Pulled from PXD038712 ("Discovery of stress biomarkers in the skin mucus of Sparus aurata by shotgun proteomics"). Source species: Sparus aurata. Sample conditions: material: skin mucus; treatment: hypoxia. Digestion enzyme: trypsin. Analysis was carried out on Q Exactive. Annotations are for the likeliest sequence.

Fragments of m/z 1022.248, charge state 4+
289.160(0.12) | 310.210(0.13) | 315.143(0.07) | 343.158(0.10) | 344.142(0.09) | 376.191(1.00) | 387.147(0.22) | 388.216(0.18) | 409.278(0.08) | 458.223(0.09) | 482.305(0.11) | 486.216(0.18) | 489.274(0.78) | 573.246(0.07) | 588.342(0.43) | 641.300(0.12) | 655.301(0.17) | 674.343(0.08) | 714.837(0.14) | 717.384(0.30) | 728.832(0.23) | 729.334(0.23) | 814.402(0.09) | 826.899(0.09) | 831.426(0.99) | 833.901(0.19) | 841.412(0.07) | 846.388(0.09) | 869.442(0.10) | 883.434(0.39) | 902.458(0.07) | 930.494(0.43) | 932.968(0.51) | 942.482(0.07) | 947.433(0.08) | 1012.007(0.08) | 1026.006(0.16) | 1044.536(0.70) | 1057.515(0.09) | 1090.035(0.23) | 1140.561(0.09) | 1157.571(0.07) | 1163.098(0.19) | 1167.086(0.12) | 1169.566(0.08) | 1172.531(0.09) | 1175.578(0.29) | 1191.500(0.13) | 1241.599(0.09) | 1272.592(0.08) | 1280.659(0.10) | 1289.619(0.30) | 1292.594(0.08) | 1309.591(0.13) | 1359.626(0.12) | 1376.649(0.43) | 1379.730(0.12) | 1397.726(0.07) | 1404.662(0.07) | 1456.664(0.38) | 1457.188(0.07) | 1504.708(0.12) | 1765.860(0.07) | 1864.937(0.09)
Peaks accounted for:
289.160,y(2) +NR
376.191,y(3) +S
489.274,y(4) +I
588.342,y(5) +V
717.384,y(6) +E
831.426,y(7) +N
930.494,y(8) +V
1044.536,y(9) +N
1175.578,y(10) +M
1289.619,y(11) +N
1376.649,y(12) +S
1504.708,y(13) +Q
387.147,b(4)
486.216,b(5) +V
573.246,b(6) +S
942.482,b(10)
1057.515,b(11) +D
1172.531,b(12) +D
1309.591,b(13) +H
655.301,b(13)^2
1456.664,b(14) +F
728.832,b(14)^2
833.901,b(16)^2 +PL
1765.860,b(17) +V
883.434,b(17)^2
1864.937,b(18) +V
932.968,b(18)^2
1026.006,b(19)^2 +W
1090.035,b(20)^2 +Q
1140.561,b(21)^2 +T
814.402,y(7)-NH3
1157.571,y(10)-H2O
1272.592,y(11)-NH3
1359.626,y(12)-NH3
458.223,a(5)
310.210,PLV internal
315.143,WQ internal
343.158,VNE internal
344.142,DEV internal
409.278,PLVV internal
729.334,b(14)^2+i
Sequence: AADEVSAGKLDDHFPLVVWQTGSGTQSNMNVNEVISNR - 99%
Chemical formula: C174H273N51O61S; Calculated mass: 4084.9549 Da; Intensity explained: 82%; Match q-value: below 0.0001; Taxon: Sparus aurata; Order taken from the database: A1-E4, A7-L10, P15-L16, G22-T25, N37-R38